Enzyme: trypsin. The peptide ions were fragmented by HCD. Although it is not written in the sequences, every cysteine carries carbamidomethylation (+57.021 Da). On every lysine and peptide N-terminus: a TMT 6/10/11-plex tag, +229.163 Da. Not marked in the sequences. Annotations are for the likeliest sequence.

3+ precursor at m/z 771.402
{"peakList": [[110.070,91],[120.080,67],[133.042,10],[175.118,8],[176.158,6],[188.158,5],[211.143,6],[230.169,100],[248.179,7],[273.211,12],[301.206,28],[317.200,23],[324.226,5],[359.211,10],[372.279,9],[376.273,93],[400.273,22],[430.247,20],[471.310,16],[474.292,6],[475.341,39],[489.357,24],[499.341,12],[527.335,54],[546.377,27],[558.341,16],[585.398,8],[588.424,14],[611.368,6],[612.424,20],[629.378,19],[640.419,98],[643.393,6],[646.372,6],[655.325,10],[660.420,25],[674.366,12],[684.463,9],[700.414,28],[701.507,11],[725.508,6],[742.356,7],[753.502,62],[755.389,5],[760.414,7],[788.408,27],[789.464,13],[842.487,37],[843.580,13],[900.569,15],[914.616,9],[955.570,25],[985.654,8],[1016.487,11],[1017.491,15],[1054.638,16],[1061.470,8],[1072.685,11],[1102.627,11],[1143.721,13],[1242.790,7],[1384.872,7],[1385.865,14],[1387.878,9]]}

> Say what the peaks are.
120.08 immonium F, 133.04 immonium C(cam), 211.14 internal-PL, 230.17 intact tag, 317.20 b1, 324.23 internal-PLI, 376.27 y1, 475.34 y2, 499.34 a3, 527.34 b3, 546.38 y3, 612.42 a4, 640.42 b4, 643.39 y4-NH3, 660.42 y4, 725.51 a5, 753.50 b5, 789.46 y5, 900.57 b6, 1102.63 b8

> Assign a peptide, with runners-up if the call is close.
SPLIIFSDCNM[Oxidation]ENAVK (high)

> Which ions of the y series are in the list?
y1, y2, y3, y4 and y5.

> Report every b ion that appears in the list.
b1, b3, b4, b5, b6 and b8.

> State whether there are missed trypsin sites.
No missed cleavages.

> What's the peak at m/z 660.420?
The peak at m/z 660.420 is the ion y4, which here means the last 4 residues (NAVK), charge 1+.